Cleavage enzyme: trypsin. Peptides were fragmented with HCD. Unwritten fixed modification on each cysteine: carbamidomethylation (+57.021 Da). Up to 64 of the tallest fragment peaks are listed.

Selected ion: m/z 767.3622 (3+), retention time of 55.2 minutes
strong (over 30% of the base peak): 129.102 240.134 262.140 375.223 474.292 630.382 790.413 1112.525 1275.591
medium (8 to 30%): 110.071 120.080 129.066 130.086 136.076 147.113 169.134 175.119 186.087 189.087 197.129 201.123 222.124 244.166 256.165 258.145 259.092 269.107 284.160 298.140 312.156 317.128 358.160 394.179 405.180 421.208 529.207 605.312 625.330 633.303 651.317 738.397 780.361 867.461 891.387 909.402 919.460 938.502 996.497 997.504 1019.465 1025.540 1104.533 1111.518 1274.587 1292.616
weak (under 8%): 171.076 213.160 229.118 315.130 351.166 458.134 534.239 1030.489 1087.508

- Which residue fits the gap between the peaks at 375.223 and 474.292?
  For a gap of 99.069, the match is valine (V), with residue mass 99.068.

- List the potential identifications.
  EKM(ox)FVEEVSTGQECGVVLDK (high)

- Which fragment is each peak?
  * 120.080 = immonium F
* 129.102 = y1-H2O
* 130.086 = y1-NH3
* 147.113 = y1
* 171.076 = internal ST-H2O
* 186.087 = internal GQ
* 189.087 = internal ST
* 201.123 = internal VE-CO
* 213.160 = internal VL
* 229.118 = internal VE
* 240.134 = b2-H2O
* 256.165 = internal GVV
* 258.145 = b2
* 259.092 = internal EE
* 262.140 = y2
* 315.130 = internal GQE
* 317.128 = internal CGV
* 358.160 = internal VEE
* 375.223 = y3
* 394.179 = internal M(ox)FV
* 405.180 = b3
* 474.292 = y4
* 534.239 = b4-H2O
* 630.382 = y6
* 633.303 = b5-H2O
* 651.317 = b5
* 780.361 = b6
* 790.413 = y7
* 891.387 = b7-H2O
* 909.402 = b7
* 919.460 = y8
* 1030.489 = y9-NH3
* 1087.508 = y10-NH3
* 1104.533 = y10
* 1275.591 = y12-NH3
* 1292.616 = y12

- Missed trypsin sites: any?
  n = 1; after K2.

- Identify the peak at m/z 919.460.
  m/z 919.460 is y8: the last 8 residues (ECGVVLDK), charge 1+.